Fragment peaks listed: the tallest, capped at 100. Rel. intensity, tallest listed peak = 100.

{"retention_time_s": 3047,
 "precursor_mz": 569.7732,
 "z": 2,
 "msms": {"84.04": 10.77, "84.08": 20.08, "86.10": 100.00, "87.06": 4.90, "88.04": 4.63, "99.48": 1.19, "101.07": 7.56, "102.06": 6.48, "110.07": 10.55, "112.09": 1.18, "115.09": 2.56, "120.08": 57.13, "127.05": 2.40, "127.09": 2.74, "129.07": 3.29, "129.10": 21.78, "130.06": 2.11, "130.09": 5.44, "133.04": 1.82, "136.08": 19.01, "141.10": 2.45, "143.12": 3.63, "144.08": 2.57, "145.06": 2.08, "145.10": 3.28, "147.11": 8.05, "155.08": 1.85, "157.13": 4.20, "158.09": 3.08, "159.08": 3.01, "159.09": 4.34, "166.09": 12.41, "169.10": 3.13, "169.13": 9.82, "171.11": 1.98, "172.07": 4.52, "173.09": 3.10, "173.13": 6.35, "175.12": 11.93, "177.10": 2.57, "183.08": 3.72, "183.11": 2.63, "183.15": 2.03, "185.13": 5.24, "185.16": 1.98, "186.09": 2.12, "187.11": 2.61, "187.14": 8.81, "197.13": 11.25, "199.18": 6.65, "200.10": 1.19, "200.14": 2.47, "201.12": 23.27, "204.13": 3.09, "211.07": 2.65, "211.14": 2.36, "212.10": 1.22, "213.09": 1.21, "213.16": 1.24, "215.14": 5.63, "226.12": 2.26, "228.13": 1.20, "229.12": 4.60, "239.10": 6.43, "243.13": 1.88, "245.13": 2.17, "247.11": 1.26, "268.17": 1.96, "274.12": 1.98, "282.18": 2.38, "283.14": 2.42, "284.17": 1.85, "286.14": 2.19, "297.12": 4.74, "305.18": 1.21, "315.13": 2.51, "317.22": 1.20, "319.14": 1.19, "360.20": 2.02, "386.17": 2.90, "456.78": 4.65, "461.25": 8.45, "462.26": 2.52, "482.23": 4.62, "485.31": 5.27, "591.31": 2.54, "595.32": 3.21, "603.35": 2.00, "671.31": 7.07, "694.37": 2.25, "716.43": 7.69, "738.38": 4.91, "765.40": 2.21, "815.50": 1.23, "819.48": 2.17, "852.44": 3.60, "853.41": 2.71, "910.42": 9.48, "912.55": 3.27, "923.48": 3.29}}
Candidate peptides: {"DLGDFESISR": "99%"}
Calculated mass: 1137.5302 Da | Mass error: +1.4 ppm | Cleavages seen: 5 of 9 | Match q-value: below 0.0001 | From protein: U3 small nucleolar RNA-associated protein 22 (PTTT1_LOCUS17664, A0A8J9SU26) | Location: 363-372 | Species: Phaeodactylum tricornutum | Order not shown by the fragments: D1-L2, E6-S9
Assigned peaks:
  175.12 y1
  591.31 y5
  738.38 y6
  853.41 y7
  910.42 y8
  229.12 b2
  286.14 b3
  158.09 y1-NH3
  245.13 y2-NH3
  88.04 a1
  201.12 a2
  84.04 imm(E-H2O)
  86.10 imm(L/I)
  102.06 imm(E)
  112.09 imm(R-NH3)
  120.08 imm(F)

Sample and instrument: Organism: Phaeodactylum tricornutum. Recorded for this sample: material: cells. The proteins were cleaved with trypsin. Acquired on Q Exactive Plus.